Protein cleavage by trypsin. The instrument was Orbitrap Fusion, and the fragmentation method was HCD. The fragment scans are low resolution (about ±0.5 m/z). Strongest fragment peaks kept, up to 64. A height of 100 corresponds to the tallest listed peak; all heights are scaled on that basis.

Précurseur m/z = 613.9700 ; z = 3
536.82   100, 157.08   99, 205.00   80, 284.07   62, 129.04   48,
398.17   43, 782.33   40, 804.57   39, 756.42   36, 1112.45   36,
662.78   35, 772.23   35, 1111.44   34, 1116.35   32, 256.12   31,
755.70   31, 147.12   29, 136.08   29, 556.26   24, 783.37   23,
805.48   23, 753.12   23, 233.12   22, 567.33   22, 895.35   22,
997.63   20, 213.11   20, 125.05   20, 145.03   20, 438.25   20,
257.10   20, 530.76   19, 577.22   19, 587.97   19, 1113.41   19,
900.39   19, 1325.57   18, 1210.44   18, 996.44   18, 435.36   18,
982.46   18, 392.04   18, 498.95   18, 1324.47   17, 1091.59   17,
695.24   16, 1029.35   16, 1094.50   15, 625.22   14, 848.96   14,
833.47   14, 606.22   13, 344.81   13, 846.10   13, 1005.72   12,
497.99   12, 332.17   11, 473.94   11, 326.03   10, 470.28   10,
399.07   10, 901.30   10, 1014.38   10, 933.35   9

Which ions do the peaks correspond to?
y1 +K = 147.12, y4 +GFS = 438.25, y5 +E = 567.33, y5^2 = 284.07, y6 +K = 695.24, y7 +S = 782.33, y8 +L = 895.35, y9 +T = 996.44, y9^2 = 498.95, y10 +D = 1111.44, y10^2 = 556.26, y11 +V = 1210.44, y11^2 = 606.22, y12 +N = 1324.47, y12^2 = 662.78, y13^2 +W = 755.70, y14^2 +P = 804.57, y14^3 = 536.82, b2 +TM = 233.12, y1-H2O = 129.04, a2 = 205.00, y7 isotope = 783.37

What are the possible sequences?
TMPWNVDTLSKEGFSK (very strong, 99%)